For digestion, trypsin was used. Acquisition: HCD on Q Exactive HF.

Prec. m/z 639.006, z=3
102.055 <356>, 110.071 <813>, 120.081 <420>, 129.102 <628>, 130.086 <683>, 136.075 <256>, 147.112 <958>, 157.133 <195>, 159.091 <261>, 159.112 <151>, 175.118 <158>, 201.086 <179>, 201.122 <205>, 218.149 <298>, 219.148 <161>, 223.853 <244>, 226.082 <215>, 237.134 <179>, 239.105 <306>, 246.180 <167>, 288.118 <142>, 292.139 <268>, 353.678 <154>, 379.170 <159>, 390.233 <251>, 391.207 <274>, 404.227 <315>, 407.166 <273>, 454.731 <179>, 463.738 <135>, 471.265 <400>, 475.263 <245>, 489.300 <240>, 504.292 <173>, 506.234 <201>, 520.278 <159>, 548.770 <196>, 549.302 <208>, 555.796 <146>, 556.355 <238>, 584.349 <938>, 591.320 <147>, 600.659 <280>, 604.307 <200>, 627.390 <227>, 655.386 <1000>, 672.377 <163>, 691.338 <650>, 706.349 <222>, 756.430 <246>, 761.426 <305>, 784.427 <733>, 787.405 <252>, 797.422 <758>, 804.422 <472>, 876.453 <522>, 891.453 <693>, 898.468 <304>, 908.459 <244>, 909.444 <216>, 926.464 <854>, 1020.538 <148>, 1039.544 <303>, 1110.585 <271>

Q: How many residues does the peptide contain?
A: Its length is 19 residues.

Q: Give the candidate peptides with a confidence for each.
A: DPGHVLSVAIEGNHVGSVK [firm, 99%]

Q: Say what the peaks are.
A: 102.055 imm. E, 110.071 imm. H, 129.102 y1-H2O, 130.086 y1-NH3, 147.112 y1, 246.180 y2, 292.139 internal PGH, 353.678 b7 2+, 379.170 a4, 390.233 y4, 391.207 internal PGHV, 407.166 b4, 454.731 y9-H2O 2+, 463.738 y9 2+, 489.300 y5, 504.292 internal PGHVL, 506.234 b5, 520.278 y10 2+, 549.302 y16 3+, 555.796 y11 2+, 591.320 internal PGHVLS, 600.659 y18 3+, 706.349 b7, 787.405 b8-H2O, 797.422 y8, 876.453 b9, 908.459 y9-H2O, 909.444 y9-NH3, 926.464 y9, 1039.544 y10, 1110.585 y11